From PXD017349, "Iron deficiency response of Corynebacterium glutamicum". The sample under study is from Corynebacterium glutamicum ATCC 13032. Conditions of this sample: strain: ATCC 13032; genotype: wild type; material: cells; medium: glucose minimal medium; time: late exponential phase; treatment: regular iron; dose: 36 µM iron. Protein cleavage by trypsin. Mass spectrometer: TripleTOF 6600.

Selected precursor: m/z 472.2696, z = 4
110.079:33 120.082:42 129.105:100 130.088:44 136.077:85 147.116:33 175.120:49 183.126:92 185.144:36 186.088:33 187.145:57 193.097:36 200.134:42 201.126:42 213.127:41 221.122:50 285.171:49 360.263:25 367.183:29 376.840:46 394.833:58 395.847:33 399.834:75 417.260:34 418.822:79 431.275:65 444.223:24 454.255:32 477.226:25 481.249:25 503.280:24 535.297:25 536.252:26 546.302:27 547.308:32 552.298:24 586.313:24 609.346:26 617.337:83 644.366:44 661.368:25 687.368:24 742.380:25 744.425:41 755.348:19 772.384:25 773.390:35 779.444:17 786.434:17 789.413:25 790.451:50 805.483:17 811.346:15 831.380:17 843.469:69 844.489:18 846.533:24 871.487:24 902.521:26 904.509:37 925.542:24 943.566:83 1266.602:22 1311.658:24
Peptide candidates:
  YGRPIGQVLLTAADAGKR, probability 90%
Modified residues: none
Molecular formula: C83H140N26O24
Theoretical neutral mass: 1885.0534 Da
Explained intensity: 18%
Bonds covered: 7 of 17
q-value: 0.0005
From protein: Glutamate 5-kinase (proB, P0C1E2)
Location: 100-117
Species: Corynebacterium glutamicum
Residues whose order the peaks leave open: Y1-V8, T11-A12, A15-K17
Identified fragments:
175.12 y1
431.28 y4
546.30 y5
617.34 y6
789.41 y8
902.52 y9
871.49 b8
772.38 y8-17
193.10 a2
136.08 imm Y